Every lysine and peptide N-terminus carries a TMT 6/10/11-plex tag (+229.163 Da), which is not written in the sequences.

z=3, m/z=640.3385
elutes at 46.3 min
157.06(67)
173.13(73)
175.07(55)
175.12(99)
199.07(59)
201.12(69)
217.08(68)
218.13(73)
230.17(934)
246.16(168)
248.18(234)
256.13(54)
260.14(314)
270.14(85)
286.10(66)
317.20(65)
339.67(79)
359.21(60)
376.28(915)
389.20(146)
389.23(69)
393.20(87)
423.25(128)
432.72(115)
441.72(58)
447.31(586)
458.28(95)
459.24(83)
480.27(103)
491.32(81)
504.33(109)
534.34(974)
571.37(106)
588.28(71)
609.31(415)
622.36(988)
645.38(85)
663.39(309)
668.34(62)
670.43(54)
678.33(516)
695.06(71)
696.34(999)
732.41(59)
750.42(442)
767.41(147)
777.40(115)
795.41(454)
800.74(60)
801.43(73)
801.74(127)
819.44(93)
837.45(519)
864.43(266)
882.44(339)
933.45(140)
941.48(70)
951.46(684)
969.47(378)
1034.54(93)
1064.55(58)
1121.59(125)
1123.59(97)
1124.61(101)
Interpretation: SYESVSSLSSESAK - confident, 99%
Modifications: only the fixed ones
Calculated monoisotopic mass: 1917.9937 Da
Precursor error: -0.0 ppm
Explained intensity: 71%
Cleavages seen: 13 of 13
Precursor neutral mass: 1917.994 Da
Order taken from the database: none
Fragment ions:
157.06(67) internal SS-H2O
173.13(73) internal SL-CO
175.07(55) internal SS
175.12(99) unknown
199.07(59) internal ES-H2O
201.12(69) internal SL
217.08(68) internal ES
218.13(73) unknown
230.17(934) whole tag
246.16(168) unknown
248.18(234) unknown
256.13(54) unknown
260.14(314) unknown
270.14(85) unknown
286.10(66) unknown
317.20(65) b1
339.67(79) unknown
359.21(60) unknown
376.28(915) y1
389.20(146) unknown
389.23(69) unknown
393.20(87) unknown
423.25(128) unknown
432.72(115) unknown
441.72(58) unknown
447.31(586) y2
458.28(95) unknown
459.24(83) unknown
480.27(103) b2
491.32(81) unknown
504.33(109) unknown
534.34(974) y3
571.37(106) unknown
588.28(71) unknown
609.31(415) b3
622.36(988) unknown
645.38(85) y4-H2O
663.39(309) y4
668.34(62) a4
670.43(54) unknown
678.33(516) b4-H2O
695.06(71) unknown
696.34(999) b4
732.41(59) y5-H2O
750.42(442) y5
767.41(147) a5
777.40(115) b5-H2O
795.41(454) b5
800.74(60) unknown
801.43(73) unknown
801.74(127) unknown
819.44(93) y6-H2O
837.45(519) y6
864.43(266) b6-H2O
882.44(339) b6
933.45(140) unknown
941.48(70) a7
951.46(684) b7-H2O
969.47(378) b7
1034.54(93) unknown
1064.55(58) b8-H2O
1121.59(125) unknown
1123.59(97) unknown
1124.61(101) y9

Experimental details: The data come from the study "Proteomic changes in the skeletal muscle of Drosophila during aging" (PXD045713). The sample derives from Drosophila melanogaster. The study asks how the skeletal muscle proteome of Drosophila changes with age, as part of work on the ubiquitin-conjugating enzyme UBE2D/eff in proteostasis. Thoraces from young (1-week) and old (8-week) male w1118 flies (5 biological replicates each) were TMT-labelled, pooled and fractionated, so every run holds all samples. The sample: run type: fraction series; strain: w1118; material: thorax (skeletal muscle), male; mixed conditions: age 1 week and 8 weeks; fraction: 12. The peptides result from digestion with trypsin. How were the spectra acquired? On Orbitrap Fusion, using HCD.